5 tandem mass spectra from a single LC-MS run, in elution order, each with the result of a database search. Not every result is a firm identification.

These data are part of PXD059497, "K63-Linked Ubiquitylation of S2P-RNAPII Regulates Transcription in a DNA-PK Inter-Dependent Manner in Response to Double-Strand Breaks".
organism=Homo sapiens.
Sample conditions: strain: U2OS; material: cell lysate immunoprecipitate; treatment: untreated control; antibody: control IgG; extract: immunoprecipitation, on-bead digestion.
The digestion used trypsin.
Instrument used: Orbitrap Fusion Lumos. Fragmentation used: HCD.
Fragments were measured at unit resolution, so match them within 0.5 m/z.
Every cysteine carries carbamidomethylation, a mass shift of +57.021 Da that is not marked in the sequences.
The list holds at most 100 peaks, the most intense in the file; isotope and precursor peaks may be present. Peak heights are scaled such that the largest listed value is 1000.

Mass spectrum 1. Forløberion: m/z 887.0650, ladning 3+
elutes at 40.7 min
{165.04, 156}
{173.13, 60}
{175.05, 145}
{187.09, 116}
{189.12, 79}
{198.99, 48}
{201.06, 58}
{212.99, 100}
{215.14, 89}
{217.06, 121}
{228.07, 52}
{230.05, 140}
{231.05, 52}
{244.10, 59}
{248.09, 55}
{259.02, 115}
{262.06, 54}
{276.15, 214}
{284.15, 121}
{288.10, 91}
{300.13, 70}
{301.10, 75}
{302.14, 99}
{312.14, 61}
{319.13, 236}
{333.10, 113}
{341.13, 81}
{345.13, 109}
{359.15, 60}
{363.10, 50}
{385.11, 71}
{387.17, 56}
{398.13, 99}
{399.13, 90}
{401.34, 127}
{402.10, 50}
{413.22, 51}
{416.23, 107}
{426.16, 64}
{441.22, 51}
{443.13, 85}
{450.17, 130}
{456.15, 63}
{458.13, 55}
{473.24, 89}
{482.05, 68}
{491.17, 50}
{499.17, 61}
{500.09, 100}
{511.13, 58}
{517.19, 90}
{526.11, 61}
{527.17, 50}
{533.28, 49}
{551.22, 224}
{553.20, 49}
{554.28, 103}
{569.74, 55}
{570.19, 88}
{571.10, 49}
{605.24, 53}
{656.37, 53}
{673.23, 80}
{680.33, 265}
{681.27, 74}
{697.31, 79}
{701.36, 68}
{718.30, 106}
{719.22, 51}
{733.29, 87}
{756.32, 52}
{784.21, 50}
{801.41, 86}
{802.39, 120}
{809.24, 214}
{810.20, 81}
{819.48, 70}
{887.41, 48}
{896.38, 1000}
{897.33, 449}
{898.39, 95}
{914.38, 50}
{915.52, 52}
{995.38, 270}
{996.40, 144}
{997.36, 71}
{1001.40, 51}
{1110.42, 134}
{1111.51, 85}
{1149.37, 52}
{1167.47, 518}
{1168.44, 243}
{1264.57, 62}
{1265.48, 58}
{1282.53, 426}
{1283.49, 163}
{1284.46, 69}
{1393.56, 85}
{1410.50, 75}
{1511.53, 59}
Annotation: y8 = 896.38 | y11 = 1167.47 | y8 iso1 = 897.33 | y12 = 1282.53 | y9 = 995.38 | y6 = 680.33 | y11 iso1 = 1168.44 | y3 = 319.13 | y5 = 551.22 | b2 or y5++ = 276.15 | y7 = 809.24 | y12 iso1 = 1283.49 | y1 = 175.05 | y9 iso1 = 996.40 | y10 = 1110.42 | y4 = 450.17 | b8-NH3 = 802.39 | b2-NH3 = 259.02 | b3 = 333.10 | b7 = 718.30 | y3-NH3 = 302.14 | b5-H2O = 473.24 | b8-H2O = 801.41 | y10 iso1 = 1111.51 | y13-NH3 = 1393.56 | y7 iso1 = 810.20 | y13 = 1410.50 | y3-H2O = 301.10 | y6 iso1 = 681.27 | b8 = 819.48 | b7-NH3 = 701.36 | y2-H2O = 244.10 | y14 = 1511.53 | b4-NH3 = 387.17 | a2 = 248.09 | y2 = 262.06 | b6 = 605.24 | y14++ = 756.32 | b9-NH3 = 915.52 | y11-H2O = 1149.37 | b10-H2O = 1001.40 | b7 iso1 = 719.22 | b9-H2O = 914.38 | b5 = 491.17 | y5-H2O = 533.28
Proposed sequence: FQGASNLTLSETQN(+0.98)GDVSEETMGSR, probability 0.90
Modified residues: deamidation on N14
Formula: C107H171N31O46S
Monoisotopic mass: 2658.1715 Da
Source protein: ATP-dependent RNA helicase DDX18 (DDX18, Q9NVP1)
Species: Homo sapiens

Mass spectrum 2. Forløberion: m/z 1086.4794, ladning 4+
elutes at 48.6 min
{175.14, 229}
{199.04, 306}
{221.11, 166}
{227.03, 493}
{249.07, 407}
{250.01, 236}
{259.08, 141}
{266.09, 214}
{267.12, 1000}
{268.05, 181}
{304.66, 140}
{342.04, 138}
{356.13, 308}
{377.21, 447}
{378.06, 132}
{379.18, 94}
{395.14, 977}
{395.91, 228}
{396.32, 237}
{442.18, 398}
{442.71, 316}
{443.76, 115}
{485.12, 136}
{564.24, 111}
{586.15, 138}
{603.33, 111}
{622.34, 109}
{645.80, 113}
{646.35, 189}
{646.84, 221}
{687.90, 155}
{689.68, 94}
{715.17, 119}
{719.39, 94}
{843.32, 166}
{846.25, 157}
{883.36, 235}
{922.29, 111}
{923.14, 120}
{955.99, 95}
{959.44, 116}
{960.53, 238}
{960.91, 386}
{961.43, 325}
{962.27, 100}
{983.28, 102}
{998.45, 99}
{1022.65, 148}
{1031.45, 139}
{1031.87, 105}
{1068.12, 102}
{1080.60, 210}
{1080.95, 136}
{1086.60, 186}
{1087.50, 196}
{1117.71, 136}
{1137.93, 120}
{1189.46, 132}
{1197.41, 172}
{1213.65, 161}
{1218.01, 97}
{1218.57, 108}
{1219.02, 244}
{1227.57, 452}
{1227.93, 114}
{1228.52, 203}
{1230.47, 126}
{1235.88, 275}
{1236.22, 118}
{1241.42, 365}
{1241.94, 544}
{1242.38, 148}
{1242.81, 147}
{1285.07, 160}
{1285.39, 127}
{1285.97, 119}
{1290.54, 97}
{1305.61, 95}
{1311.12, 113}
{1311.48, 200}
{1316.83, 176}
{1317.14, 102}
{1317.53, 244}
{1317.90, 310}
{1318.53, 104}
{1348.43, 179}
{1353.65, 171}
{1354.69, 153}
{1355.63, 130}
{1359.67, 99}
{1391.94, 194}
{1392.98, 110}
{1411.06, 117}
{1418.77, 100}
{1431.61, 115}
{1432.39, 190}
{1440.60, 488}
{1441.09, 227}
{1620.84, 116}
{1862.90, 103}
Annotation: b2 = 267.12 | b3 = 395.14 | y29+++ = 1241.94 | y22++ = 1440.60 | y18++ = 1227.57 | b3-H2O = 377.21 | b2-H2O = 249.07 | y6++ = 442.18 | y22+++ = 960.91 | b11-H2O = 1317.53 | y6 = 883.36 | y1 = 175.14 | y19++ = 1285.07 | y15++ = 1031.45 | b10-NH3 = 1189.46 | b3-H2O iso1 = 378.06 | b8-NH3 = 959.44 | y9++ = 645.80 | y8++ = 564.24 | b5-H2O = 603.33 | y31+++ = 1317.14 | y7 = 998.45 | y9 = 1290.54 | y5-NH3 = 719.39
Proposed sequence: EHQPEPEEETEQPTLDYNDQ(+0.98)IEREDYEDFEYIRR, probability 0.45; EHQPEPEEETEQPTLDYN(+0.98)DQIEREDYEDFEYIRR, probability 0.25
The site of the modification is ambiguous.

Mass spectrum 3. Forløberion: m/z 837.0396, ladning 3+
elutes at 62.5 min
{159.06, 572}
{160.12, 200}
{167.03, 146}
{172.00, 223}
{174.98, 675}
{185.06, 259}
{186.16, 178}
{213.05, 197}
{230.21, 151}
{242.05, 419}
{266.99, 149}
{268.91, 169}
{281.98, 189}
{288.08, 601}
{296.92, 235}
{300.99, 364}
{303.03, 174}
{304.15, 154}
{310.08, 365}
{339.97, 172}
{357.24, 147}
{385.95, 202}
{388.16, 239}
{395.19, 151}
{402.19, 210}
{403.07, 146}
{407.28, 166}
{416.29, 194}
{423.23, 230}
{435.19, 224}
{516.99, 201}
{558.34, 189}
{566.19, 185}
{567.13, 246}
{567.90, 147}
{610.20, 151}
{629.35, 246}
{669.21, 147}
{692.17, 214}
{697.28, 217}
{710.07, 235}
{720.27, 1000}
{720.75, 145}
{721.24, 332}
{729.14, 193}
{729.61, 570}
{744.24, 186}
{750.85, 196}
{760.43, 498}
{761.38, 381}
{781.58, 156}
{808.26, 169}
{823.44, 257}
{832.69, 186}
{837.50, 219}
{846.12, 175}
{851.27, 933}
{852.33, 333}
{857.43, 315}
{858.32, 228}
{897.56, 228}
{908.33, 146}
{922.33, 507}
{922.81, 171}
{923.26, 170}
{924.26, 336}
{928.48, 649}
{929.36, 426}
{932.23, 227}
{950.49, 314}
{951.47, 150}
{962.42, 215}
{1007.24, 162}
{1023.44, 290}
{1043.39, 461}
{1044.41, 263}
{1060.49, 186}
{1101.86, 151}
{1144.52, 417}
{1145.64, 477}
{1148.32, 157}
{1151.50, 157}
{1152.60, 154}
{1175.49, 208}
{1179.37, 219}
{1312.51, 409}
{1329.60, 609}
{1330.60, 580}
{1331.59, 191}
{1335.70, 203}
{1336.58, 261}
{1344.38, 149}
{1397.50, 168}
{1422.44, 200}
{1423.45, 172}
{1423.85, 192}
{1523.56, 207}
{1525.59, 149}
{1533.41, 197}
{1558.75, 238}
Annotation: b6 = 720.27 | b7 = 851.27 | y1 = 174.98 | y7 = 928.48 | y11 = 1329.60 | b2 or y2 = 288.08 | y11 iso1 = 1330.60 | y12++ = 729.61 | a8 = 922.33 | y8 = 1043.39 | y7 iso1 = 929.36 | y9 = 1144.52 | b7 iso1 = 852.33 | y6 = 857.43 | b8 or y16-H2O++ = 950.49 | a9 = 1023.44 | y8 iso1 = 1044.41 | y13 = 1558.75 | y3 = 435.19 | y4 = 566.19
Proposed sequence: MRDMGEMVTQGQTDAQYMFLR with an M+1 precursor, probability 0.55; MR(+0.98)DMGEMVTQGQTDAQYMFLR, probability 0.15; MRDMGEMVTQGQ(+0.98)TDAQYMFLR, probability 0.10

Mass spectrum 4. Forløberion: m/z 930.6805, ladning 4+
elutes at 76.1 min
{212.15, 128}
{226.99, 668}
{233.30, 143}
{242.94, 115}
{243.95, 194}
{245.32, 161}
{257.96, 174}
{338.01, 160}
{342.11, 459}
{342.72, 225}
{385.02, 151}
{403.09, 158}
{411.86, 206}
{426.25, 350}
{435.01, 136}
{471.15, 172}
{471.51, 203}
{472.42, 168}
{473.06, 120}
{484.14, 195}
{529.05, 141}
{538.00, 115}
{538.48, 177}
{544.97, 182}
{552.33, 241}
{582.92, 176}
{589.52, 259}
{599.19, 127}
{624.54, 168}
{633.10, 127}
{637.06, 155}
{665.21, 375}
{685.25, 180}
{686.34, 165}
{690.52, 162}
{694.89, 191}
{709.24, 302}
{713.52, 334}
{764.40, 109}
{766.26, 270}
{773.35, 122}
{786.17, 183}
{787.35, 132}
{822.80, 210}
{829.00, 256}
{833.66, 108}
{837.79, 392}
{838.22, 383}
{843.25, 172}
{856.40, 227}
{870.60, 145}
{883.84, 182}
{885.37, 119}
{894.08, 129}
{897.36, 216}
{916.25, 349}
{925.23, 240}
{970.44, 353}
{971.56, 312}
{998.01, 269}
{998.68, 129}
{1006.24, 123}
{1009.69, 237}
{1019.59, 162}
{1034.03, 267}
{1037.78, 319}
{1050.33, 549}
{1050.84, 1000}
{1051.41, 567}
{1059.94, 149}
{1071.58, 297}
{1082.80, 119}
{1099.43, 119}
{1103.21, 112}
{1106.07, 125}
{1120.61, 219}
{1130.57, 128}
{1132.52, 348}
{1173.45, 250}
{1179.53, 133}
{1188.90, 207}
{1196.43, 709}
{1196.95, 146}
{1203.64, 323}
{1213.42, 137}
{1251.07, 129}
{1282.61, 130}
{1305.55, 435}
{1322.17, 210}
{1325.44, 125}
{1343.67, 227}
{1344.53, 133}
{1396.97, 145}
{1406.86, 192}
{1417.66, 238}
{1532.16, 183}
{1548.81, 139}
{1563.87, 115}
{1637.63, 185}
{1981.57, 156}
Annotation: b18++ = 1050.84 | y11 = 1196.43 | b15++ = 837.79 | y9 = 970.44 | y6 = 713.52 | b13++ = 709.24 | b11 = 1173.45 | y12 = 1343.67 | y4 = 471.15 | b7 = 843.25 | b12-NH3 = 1213.42 | y11-NH3 or b20-H2O++ = 1179.53 | y12 iso1 = 1344.53 | y5 = 599.19 | b14++ = 773.35 | y10 = 1099.43
Proposed sequence: RKVQTDDGSDAGWEEYFDYIFPEDAANQPNLK with an M+1 precursor, probability 0.85
Modified residues: none
Formula: C165H236N42O57
Monoisotopic mass: 3717.6859 Da
Source protein: Crooked neck-like protein 1 (CRNKL1, Q9BZJ0)
Species: Homo sapiens

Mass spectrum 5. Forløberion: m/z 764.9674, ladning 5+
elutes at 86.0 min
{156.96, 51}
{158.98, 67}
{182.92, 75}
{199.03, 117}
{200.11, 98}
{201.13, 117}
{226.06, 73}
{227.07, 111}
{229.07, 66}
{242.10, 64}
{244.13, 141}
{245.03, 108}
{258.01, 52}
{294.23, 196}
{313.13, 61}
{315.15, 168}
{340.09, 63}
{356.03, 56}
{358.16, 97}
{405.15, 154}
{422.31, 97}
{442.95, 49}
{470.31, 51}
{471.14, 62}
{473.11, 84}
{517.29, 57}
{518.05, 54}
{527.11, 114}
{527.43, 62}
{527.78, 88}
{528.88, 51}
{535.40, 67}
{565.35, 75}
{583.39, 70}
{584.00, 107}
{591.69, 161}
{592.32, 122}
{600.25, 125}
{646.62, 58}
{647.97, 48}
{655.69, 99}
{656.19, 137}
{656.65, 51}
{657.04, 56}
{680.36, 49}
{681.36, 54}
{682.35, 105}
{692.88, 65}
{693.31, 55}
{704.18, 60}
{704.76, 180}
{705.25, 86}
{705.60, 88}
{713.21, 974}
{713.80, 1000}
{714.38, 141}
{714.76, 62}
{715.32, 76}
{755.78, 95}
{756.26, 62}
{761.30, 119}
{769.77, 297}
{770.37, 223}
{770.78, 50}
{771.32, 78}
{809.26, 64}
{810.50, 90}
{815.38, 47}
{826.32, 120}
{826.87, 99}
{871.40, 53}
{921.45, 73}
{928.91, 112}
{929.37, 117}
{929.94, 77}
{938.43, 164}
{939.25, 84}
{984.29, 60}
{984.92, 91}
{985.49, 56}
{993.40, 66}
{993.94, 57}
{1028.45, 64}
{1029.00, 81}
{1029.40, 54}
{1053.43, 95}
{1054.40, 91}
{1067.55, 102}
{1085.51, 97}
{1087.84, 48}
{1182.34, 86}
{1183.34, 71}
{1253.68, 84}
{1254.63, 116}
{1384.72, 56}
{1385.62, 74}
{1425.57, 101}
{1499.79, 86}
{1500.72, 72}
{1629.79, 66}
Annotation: b12++ = 713.21 | b13++ = 769.77 | y2 = 294.23 | b3 = 315.15 | b8 or y7 = 938.43 | b10++ = 591.69 | b7++ or y3-NH3 = 405.15 | b14++ = 826.32 | b9++ = 527.11 | y14++ = 928.91 | y5 = 682.35 | y8 = 1067.55 | b12 = 1425.57 | b11++ or b17+++ = 655.69 | y3 = 422.31 | y17++ = 1085.51 | b9 = 1053.43 | y6 = 810.50 | y11 = 1499.79 | b10 = 1182.34 | y9 = 1253.68 | b5 = 565.35 | y11 iso1 = 1500.72 | b10 iso1 = 1183.34 | imm. W = 158.98 | y4 = 535.40 | y10++ = 692.88 | y16++ = 1028.45 | b7 = 809.26 | y4-H2O = 517.29 | y10 = 1384.72 | y13++ = 871.40 | b6 = 680.36
Proposed sequence: KADLHDEEDEQDILLAQDLEDMWEQKFLQFK with an M+1 precursor, probability 0.95
Modified residues: none
Formula: C169H255N41O58S
Monoisotopic mass: 3818.7985 Da
Source protein: Large ribosomal subunit protein mL46 (MRPL46, Q9H2W6)
Species: Homo sapiens